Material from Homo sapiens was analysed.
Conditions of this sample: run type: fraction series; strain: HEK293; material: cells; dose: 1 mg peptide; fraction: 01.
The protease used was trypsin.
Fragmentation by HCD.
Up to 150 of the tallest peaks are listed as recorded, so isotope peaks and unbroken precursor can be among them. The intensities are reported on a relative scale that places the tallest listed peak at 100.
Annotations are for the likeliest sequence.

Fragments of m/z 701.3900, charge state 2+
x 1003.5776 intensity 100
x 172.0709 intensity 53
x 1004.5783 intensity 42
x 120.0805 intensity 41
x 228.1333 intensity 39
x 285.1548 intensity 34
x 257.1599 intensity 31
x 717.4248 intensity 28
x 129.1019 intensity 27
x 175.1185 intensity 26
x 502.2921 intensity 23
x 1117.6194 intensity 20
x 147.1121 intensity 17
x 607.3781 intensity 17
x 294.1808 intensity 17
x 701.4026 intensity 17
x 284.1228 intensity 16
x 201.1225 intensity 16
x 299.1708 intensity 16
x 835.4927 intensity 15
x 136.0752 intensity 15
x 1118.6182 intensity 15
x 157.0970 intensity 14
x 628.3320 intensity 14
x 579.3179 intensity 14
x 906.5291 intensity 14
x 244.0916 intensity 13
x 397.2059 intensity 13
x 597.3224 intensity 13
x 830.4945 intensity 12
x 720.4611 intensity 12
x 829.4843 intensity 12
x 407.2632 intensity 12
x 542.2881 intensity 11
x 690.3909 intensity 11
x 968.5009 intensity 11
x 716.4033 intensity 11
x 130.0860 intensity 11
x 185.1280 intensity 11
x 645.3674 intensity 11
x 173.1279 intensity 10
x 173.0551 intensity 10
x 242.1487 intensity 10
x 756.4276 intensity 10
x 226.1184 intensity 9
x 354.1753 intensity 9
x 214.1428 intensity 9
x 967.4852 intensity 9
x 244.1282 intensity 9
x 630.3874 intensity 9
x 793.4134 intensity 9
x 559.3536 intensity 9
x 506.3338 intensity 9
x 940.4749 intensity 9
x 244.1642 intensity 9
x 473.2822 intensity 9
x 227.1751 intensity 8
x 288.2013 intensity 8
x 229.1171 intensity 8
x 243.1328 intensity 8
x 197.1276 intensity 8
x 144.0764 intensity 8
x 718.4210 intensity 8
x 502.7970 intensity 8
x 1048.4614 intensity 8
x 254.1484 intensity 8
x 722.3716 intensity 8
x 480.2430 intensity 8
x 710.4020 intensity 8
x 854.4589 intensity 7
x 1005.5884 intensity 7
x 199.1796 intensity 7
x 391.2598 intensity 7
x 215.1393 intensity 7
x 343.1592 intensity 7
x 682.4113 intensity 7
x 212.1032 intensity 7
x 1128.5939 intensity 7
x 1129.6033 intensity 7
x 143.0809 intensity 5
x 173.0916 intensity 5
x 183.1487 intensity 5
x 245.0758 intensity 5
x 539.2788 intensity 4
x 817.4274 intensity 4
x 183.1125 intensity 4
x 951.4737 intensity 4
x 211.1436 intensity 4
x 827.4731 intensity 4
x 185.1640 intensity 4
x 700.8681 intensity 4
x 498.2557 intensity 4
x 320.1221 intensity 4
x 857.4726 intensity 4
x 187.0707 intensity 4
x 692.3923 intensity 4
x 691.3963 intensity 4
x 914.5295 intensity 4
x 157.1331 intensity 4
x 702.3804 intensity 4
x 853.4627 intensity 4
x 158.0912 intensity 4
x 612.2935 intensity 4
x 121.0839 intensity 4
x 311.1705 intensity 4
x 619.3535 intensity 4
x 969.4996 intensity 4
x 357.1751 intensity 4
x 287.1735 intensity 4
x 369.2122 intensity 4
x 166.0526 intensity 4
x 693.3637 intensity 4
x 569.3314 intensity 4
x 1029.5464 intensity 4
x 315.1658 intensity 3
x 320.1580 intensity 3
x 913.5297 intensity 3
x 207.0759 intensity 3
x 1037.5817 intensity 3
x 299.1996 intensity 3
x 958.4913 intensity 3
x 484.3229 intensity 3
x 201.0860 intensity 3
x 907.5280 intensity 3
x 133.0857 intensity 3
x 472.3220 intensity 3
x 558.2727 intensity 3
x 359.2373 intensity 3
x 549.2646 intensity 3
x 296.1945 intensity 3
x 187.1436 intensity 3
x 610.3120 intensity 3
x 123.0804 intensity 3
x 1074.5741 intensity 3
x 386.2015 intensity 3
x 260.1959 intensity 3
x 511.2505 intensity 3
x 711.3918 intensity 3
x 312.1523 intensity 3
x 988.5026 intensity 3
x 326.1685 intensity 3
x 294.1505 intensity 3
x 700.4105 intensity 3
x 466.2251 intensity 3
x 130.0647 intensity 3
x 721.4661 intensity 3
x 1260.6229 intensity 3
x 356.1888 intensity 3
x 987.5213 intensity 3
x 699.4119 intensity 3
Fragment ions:
* 1003.5776 = y9+
* 172.0709 = b2+
* 1004.5783 = y9+ isotope
* 120.0805 = immonium F
* 285.1548 = b3+
* 257.1599 = a3+
* 129.1019 = y1-H2O+
* 502.2921 = y9++
* 1117.6194 = y10+
* 147.1121 = y1+
* 607.3781 = y5+
* 294.1808 = y2+
* 284.1228 = PAD internal
* 299.1708 = ALN internal
* 835.4927 = y7+
* 1118.6182 = y10+ isotope
* 906.5291 = y8+
* 397.2059 = PADI internal
* 597.3224 = PADITV internal
* 720.4611 = y6+
* 407.2632 = y3+
* 130.0860 = y1-NH3+
* 506.3338 = y4+
* 144.0764 = a2+
* 502.7970 = y9++ isotope
* 1005.5884 = y9+ 2nd isotope
* 498.2557 = PADIT internal
* 121.0839 = immonium F isotope
* 907.5280 = y8+ isotope
* 721.4661 = y6+ isotope
Peptide: (+43.01)-GALNPADITVLFK
How sure: near certain
Also possible: none
Calculated mass: 1400.7664 Da; Backbone bonds with an ion: 11 of 12; Taxon: Homo sapiens; Residues whose order the peaks leave open: G1-A2